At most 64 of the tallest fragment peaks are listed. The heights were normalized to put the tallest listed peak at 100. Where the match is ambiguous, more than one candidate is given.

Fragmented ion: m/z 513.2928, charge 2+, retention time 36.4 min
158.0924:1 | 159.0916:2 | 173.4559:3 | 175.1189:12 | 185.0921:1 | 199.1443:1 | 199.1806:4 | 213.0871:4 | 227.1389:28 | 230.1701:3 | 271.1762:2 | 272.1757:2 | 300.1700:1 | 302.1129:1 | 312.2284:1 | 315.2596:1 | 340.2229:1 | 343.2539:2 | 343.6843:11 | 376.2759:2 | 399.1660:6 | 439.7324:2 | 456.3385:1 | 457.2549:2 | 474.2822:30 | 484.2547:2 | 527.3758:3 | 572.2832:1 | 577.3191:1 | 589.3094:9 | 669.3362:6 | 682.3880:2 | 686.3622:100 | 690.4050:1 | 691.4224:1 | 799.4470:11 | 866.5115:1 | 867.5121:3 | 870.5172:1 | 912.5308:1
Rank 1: [Acetyl]-ALSAQQIPR
Confidence: 95%
Formula: C44H76N14O14
Theoretical neutral mass: 1024.5665 Da
Precursor mass error: +4.4 ppm
Backbone bonds with an ion: 4 of 8
Protein match: Transcription termination factor 3, mitochondrial (MTERF3, Q96E29)
Residues: 2-10
Order taken from the database: S3-I7
Fragment annotation: 158.09 is y1-NH3+ | 175.12 is y1+ | 199.14 is a2+ | 227.14 is b2+ | 272.18 is y2+ | 799.45 is y7+ | 912.53 is y8+

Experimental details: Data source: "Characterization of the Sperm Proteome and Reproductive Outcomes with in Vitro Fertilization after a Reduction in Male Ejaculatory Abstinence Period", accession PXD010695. The sample comes from Homo sapiens. Sample conditions: material: sperm from semen; clinical group: normal. Protease for the digest: trypsin. Acquired on Orbitrap Fusion with HCD.